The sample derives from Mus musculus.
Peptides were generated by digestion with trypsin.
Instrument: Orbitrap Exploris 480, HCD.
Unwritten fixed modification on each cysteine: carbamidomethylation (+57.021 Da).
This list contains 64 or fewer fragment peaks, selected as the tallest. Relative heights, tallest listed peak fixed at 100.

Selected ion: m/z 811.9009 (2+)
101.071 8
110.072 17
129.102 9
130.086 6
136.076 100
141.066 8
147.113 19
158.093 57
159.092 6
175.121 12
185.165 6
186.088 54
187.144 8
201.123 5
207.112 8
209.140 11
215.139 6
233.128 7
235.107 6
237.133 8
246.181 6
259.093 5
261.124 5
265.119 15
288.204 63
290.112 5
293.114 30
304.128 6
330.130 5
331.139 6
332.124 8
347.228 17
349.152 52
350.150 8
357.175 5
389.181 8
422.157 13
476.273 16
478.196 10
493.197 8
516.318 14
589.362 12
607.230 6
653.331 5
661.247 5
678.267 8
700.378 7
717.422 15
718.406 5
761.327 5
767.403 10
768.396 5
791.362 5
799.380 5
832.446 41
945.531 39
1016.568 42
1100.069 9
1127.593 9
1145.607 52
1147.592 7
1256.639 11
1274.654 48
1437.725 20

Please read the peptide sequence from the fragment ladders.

The neutral mass of the precursor (m/z 811.9009, 2+) is 1621.787 Da.

y series, C-terminal end first, starting from the mass of water plus a proton (19.018):
y1 147.113: +128.095 = K
y2 246.181: +99.068 = V
y3 347.228: +101.047 = T
y4 476.273: +129.045 = E
y5 589.362: +113.089 = L/I
y6 717.422: +128.060 = Q
y7 832.446: +115.024 = D
y8 945.531: +113.085 = L/I
y9 1016.568: +71.037 = A
y10 1145.607: +129.039 = E
y11 1274.654: +129.047 = E
y12 1437.725: +163.071 = Y
Between the last y ion and the whole peptide (MH+): 185.07 = a gap that may be A + N, or G + Q (this step gives no order)

b ladder, read from the N-terminal end, beginning with a proton (1.007):
b2 186.088: +185.081 = a gap that may be A + N, or G + Q (this step gives no order)
b3 349.152: +163.064 = Y
b4 478.196: +129.044 = E
b ion 791.362: +313.166 = an open gap

Partial sequence: {185.081}YEEALDQLETVK. L stands for leucine or isoleucine, which have the same mass.

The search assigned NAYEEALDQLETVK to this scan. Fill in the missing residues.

NA accounts for the 185.081 gap (calc. 185.080).
Calculated mass 1621.784 Da; observed 1621.787 Da.

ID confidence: 99%
Peak labels: 101.071 is immonium Q; 129.102 is y1-H2O; 130.086 is y1-NH3; 136.076 is immonium Y; 147.113 is y1; 158.093 is a2; 186.088 is b2; 201.123 is int(TV); 207.112 is int(AY-CO); 235.107 is int(AY); 246.181 is y2; 259.093 is int(EE); 265.119 is int(YE-CO); 293.114 is int(YE); 330.130 is int(EEA); 331.139 is b3-H2O; 332.124 is b3-NH3; 347.228 is y3; 349.152 is b3; 422.157 is int(YEE); 476.273 is y4; 478.196 is b4; 493.197 is int(AYEE); 589.362 is y5; 661.247 is b6-NH3; 717.422 is y6; 791.362 is b7; 832.446 is y7; 945.531 is y8; 1016.568 is y9; 1127.593 is y10-H2O; 1145.607 is y10; 1256.639 is y11-H2O; 1274.654 is y11; 1437.725 is y12